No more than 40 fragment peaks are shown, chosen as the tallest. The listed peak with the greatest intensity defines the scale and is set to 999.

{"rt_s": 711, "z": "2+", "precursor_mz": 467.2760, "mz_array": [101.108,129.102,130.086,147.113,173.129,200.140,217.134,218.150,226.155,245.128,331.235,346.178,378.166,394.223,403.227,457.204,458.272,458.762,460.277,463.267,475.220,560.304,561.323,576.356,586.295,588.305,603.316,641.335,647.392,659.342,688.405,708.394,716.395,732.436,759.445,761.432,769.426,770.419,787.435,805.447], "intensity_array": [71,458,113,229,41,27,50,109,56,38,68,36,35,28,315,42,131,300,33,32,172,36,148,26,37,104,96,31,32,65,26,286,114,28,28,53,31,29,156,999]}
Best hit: KPFTEIAK - 0.99
Modified residues: none
Precursor mass error: +4.6 ppm
Intensity explained: 93%
Protein's organism: Methanococcus maripaludis
Stretches of unproven order: none
Peaks accounted for: 101.108 = a1, 129.102 = y1-H2O, 130.086 = y1-NH3, 147.113 = y1, 200.140 = y2-H2O, 217.134 = internal PF-CO, 218.150 = y2, 226.155 = b2, 245.128 = internal PF, 331.235 = y3, 346.178 = internal PFT, 378.166 = internal FTE, 394.223 = b7 2+, 403.227 = y7 2+, 458.272 = prec-H2O 2+, 458.762 = prec-NH3 2+, 460.277 = y4, 475.220 = internal PFTE, 561.323 = y5, 586.295 = b5-NH3, 588.305 = internal PFTEI, 603.316 = b5, 659.342 = internal PFTEIA, 688.405 = a6, 708.394 = y6, 716.395 = b6, 759.445 = a7, 769.426 = b7-H2O, 787.435 = b7, 805.447 = y7

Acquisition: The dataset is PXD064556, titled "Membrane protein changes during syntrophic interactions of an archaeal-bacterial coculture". Organisms in this study: Nitratidesulfovibrio vulgaris str. Hildenborough and Methanococcus maripaludis S2. Conditions of this sample: treatment: monoculture; material: whole cells; medium: CCMA medium, anaerobic, 37 °C; time: stationary phase. The sample was digested using trypsin. Instrument = Orbitrap Exploris 480; fragmentation = HCD.